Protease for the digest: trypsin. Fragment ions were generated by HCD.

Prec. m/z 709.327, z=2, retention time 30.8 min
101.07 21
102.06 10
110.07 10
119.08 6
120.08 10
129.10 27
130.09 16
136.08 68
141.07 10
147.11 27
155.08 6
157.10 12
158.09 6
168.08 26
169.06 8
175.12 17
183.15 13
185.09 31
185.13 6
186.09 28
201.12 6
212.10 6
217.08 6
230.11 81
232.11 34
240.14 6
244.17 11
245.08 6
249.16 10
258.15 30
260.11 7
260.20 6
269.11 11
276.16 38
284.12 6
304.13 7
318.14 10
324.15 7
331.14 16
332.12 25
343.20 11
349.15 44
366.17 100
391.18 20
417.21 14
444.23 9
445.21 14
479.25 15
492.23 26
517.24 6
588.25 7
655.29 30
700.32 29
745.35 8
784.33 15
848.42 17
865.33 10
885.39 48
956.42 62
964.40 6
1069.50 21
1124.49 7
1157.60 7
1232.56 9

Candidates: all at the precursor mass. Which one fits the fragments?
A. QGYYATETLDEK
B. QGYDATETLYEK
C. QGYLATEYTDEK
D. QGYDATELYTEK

C, sequence QGYLATEYTDEK. Number of matched b and y ions: 7 for A, 6 for B, 12 for C and 6 for D.

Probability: 99%
Fragment ions: 101.07 = a1+, 102.06 = E immonium, 129.10 = y1-H2O+, 130.09 = y1-NH3+, 136.08 = Y immonium, 147.11 = y1+, 158.09 = a2+, 168.08 = b2-H2O+, 169.06 = b2-NH3+, 185.13 = internal LA, 186.09 = b2+, 217.08 = internal TD, 245.08 = internal DE, 258.15 = y2-H2O+, 276.16 = y2+, 331.14 = b3-H2O+, 332.12 = b3-NH3+, 349.15 = b3+, 391.18 = y3+, 444.23 = b4-H2O+, 445.21 = b4-NH3+, 492.23 = y4+, 655.29 = y5+, 700.32 = prec-H2O++, 745.35 = b7-H2O+, 784.33 = y6+, 885.39 = y7+, 956.42 = y8+, 1069.50 = y9+, 1124.49 = b10-H2O+, 1232.56 = y10+